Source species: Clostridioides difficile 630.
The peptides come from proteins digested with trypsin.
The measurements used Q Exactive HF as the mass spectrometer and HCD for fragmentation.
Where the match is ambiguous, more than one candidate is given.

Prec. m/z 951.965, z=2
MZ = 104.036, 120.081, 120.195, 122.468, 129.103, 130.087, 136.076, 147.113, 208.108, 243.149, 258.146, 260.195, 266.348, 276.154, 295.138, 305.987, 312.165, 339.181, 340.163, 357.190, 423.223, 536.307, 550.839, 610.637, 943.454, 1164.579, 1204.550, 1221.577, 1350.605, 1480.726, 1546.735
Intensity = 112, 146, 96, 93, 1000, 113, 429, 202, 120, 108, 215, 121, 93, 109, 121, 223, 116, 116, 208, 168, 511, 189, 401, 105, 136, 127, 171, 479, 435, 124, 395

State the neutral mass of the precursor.
The expression (m/z − 1.00728) × 2 evaluates to 1901.915 Da.

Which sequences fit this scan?
KNNPVEGSYTNYLFEK - 0.99

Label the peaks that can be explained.
147.113 -> y1+ | 276.154 -> y2+ | 423.223 -> y3+ | 536.307 -> y4+ | 1164.579 -> y9+ | 1221.577 -> y10+ | 1350.605 -> y11+ | 1546.735 -> y13+ | 243.149 -> b2+ | 357.190 -> b3+ | 1204.550 -> b11+ | 1480.726 -> b13+ | 129.103 -> y1-H2O+ | 130.087 -> y1-NH3+ | 258.146 -> y2-H2O+ | 339.181 -> b3-H2O+ | 340.163 -> b3-NH3+ | 943.454 -> precursor-NH3++ | 120.081 -> imm(F) | 136.076 -> imm(Y)

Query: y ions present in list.
y1, y2, y3, y4, y9, y10, y11 and y13.

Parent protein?
Histidine biosynthesis bifunctional protein HisIE (hisI, Q18C73), residues 145 to 160.

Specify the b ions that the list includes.
b2, b3, b11 and b13.

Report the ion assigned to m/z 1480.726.
The signal at m/z 1480.726 is annotated b13+: the first 13 residues (KNNPVEGSYTNYL), charge 1+.